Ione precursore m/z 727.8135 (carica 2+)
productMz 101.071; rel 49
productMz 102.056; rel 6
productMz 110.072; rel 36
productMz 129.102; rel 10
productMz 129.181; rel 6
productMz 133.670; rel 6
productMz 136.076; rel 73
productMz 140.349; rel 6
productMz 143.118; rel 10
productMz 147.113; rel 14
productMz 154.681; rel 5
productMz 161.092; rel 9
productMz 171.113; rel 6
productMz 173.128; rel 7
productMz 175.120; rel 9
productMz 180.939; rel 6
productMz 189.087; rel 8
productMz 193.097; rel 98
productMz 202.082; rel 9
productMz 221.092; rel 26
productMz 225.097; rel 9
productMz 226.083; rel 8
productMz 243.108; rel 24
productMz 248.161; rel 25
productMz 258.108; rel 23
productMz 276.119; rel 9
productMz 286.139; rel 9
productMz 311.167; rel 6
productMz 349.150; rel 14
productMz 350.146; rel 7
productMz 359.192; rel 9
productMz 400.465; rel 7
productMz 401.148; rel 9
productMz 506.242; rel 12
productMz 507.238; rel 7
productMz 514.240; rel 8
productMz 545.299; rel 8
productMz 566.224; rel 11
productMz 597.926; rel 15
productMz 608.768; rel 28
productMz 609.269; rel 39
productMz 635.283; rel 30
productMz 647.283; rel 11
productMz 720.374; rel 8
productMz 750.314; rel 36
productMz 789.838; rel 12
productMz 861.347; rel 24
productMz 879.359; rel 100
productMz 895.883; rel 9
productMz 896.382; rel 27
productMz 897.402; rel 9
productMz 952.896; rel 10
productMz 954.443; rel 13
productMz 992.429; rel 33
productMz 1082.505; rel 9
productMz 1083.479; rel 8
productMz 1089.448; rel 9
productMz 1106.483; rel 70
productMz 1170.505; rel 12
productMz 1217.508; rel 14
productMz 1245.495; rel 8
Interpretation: GYQNIEDEEETK
Conf.: 0.90
Other possibilities: none
Formula: C60H91N15O27; Calculated monoisotopic mass: 1453.6209 Da
Identified fragments: 147.113 [y1]; 248.161 [y2]; 506.242 [y4]; 635.283 [y5]; 750.314 [y6]; 879.359 [y7]; 992.429 [y8]; 1106.483 [y9]; 221.092 [b2]; 349.150 [b3]; 129.102 [y1-18]; 359.192 [y3-18]; 861.347 [y7-18]; 1089.448 [y9-17]; 1217.508 [y10-17]; 608.768 [y10-18(2+)]; 609.269 [y10-17(2+)]; 193.097 [a2]; 243.108 [QN internal]; 101.071 [Imm-Q]; 102.056 [Imm-E]; 136.076 [Imm-Y]

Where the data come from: The sample comes from Homo sapiens. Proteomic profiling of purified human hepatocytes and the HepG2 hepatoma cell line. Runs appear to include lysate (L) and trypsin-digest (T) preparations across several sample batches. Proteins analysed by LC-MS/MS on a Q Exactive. Sample details: method: Q Exactive, LC-MS/MS. The data were collected using HCD fragmentation.